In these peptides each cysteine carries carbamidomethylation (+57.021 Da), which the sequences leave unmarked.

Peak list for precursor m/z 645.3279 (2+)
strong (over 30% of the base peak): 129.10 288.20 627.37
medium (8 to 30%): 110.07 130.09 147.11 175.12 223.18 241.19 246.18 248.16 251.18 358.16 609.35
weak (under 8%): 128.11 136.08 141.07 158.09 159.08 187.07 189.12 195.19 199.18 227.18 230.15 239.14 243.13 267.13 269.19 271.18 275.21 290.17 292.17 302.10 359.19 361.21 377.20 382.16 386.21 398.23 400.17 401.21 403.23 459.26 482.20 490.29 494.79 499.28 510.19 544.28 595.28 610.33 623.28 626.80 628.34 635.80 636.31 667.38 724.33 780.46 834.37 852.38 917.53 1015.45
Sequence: GEDAHLTQYKK 0.99
Modifications: none
Monoisotopic mass: 1288.6412 Da
Explained intensity: 27%
Bond coverage: 9 of 10
Source protein: Keratin, type I cytoskeletal 17 (KRT17, Q04695)
Precursor neutral mass: 1288.641 Da
Order not shown by the fragments: G1-E2
Peak annotations: y1-H2O 129.10, y1 147.11, y1-NH3 130.09, H immonium 110.07, y6 780.46, y5 667.38, b5 510.19, b3 302.10, b6 623.28, a5 482.20, Y immonium 136.08, y7^2 459.26, b8 852.38, y2 275.21, b2 187.07, b9 1015.45, a2 159.08, y7 917.53, a6 595.28, b7 724.33, b8-H2O 834.37, y8^2 494.79

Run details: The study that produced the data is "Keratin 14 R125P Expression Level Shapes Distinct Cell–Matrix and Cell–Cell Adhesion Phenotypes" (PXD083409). In terms of species, the sample is from Homo sapiens. Experimental condition: material: integrin adhesion complexes from keratinocytes; time: 72 h culture; extract: DTBP-crosslinked integrin adhesion complex isolation, in-gel trypsin digestion. The protease here was trypsin. Instrument used: Q Exactive HF.